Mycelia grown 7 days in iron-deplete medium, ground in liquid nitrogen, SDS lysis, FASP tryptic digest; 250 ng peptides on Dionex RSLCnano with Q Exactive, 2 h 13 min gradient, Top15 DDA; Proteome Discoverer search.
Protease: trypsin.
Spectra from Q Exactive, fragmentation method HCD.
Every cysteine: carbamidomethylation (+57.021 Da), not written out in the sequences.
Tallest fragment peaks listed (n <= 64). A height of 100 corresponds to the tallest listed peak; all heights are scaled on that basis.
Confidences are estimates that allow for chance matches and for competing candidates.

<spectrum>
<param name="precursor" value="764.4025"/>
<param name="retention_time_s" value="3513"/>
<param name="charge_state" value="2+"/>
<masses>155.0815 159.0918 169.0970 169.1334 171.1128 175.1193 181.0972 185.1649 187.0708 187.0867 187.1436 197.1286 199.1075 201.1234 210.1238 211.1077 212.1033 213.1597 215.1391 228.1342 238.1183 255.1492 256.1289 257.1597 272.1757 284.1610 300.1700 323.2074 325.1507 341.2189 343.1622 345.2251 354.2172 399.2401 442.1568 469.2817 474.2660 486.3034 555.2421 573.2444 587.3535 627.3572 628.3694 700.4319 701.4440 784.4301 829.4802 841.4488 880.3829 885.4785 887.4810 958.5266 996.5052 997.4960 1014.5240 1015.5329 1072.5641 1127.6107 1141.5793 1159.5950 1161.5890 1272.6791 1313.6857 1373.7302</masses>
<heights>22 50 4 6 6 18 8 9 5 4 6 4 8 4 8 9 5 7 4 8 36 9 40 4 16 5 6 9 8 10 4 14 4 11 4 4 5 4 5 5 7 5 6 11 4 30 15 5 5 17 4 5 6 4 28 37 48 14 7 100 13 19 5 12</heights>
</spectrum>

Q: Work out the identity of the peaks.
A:
- 175.1193: y1+ +R
- 345.2251: y3+ +AV
- 474.2660: y4+ +E
- 587.3535: y5+ +L
- 700.4319: y6+ +L
- 829.4802: y7+ +E
- 958.5266: y8+ +E
- 1015.5329: y9+ +G
- 1072.5641: y10+ +G
- 1159.5950: y11+ +S
- 1272.6791: y12+ +I
- 1373.7302: y13+ +T
- 155.0815: b2+ +GP
- 256.1289: b3+ +T
- 257.1597: y2-NH3+
- 1141.5793: y11-H2O+
- 238.1183: b3-H2O+
- 228.1342: a3+
- 171.1128: AV internal
- 181.0972: PT-H2O internal
- 187.0708: GE internal
- 187.1436: TI-CO internal
- 197.1286: TI-H2O internal
- 199.1075: PT internal
- 201.1234: IS internal
- 215.1391: TI internal

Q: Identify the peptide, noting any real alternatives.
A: GPTISGGEELLEAVR (almost certain)
Probably co-isolated: LVWIETPSNPTLR/2 at m/z 763.42, with b2+ 213.1597, b3+ 399.2401, y4+ 486.3034, y7+ 784.4301, y8+ 885.4785, y9+ 1014.5240, y10+ 1127.6107, y11+ 1313.6857